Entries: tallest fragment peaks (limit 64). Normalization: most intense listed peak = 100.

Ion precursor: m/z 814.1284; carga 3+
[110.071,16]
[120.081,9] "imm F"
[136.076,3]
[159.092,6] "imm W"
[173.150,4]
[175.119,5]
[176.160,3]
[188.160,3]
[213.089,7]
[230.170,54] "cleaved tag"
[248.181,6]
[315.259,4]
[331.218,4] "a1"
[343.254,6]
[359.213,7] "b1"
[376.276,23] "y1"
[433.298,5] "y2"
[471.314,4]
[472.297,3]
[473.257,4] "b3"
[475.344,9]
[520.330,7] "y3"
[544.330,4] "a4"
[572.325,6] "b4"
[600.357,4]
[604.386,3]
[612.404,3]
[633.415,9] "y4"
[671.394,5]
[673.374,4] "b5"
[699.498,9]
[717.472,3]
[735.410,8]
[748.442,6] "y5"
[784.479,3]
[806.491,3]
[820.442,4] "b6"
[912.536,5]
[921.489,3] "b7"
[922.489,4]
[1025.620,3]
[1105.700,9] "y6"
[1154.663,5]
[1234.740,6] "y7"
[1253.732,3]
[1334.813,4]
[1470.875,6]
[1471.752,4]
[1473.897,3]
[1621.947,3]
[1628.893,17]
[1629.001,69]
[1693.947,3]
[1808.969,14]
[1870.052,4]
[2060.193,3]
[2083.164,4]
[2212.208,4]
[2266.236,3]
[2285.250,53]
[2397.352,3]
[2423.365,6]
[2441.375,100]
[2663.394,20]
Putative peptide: (+229.16)-EGGVTFTWVEK(+229.16)DISGK(+229.16) - firm, 99%
Molecular formula: C103[13C]12H181N22[15N]3O32; Calculated mass: 2439.3618 Da; Source protein: Signal transducer and activator of transcription 3 (STAT3, P40763); Residues: 616-631; Order not fixed by the main ion series: W8-V9

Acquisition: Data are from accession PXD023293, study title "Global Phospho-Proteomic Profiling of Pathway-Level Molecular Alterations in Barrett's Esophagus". In terms of species, the sample is from Homo sapiens. Recorded for this sample: material: esophageal biopsy; multiplexed: Barrett's esophagus, paired adjacent normal and non-Barrett's control biopsies. The protease here was trypsin. The measurements were made on Q Exactive HF-X. Fragment m/z values are singly charged equivalents where a charge could be assigned, and as recorded otherwise.